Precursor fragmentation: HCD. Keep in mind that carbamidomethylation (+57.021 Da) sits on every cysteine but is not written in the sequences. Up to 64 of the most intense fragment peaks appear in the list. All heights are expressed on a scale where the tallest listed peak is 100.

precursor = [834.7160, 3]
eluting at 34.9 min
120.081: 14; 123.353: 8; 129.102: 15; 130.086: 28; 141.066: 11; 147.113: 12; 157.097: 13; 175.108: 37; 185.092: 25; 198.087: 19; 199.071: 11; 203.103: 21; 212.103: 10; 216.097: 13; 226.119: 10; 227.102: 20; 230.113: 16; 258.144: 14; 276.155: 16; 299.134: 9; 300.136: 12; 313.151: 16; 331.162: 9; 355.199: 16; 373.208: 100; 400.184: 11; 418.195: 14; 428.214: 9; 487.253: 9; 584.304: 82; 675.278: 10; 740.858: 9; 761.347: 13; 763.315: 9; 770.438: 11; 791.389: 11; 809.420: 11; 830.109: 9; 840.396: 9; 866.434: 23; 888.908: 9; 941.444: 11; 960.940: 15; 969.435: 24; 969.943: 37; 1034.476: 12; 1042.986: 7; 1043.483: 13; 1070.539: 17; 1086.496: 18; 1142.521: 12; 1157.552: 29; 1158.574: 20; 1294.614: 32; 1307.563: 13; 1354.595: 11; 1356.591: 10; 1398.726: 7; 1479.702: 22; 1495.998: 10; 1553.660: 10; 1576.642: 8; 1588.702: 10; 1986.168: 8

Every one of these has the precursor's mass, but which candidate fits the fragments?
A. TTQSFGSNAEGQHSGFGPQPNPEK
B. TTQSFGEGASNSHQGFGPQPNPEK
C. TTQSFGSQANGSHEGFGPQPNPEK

A
Matches among the b and y ions: 18 for A, 14 for B and 15 for C.

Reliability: 99%
Peak labels:
immonium F 120.081
y1-18 129.102
y1-17 130.086
y1 147.113
a2 175.108
b2-18 185.092
int(QS-18) 198.087
b2 203.103
int(PN) 212.103
int(QS) 216.097
int(PQ) 226.119
int(PE) 227.102
int(TQ) 230.113
y2-18 258.144
y2 276.155
b3-18 313.151
b3 331.162
y3-18 355.199
y3 373.208
b4-18 400.184
b4 418.195
y4 487.253
y5 584.304
y7-18 791.389
y7 809.420
y16^2+ 840.396
y8 866.434
y17-17^2+ 888.908
y19-17^2+ 960.940
y19^2+ 969.435
y19^2+ iso1 969.943
y20-17^2+ 1034.476
y20^2+ 1042.986
y20^2+ iso1 1043.483
y10 1070.539
y21^2+ 1086.496
y11 1157.552
y12 1294.614
y14 1479.702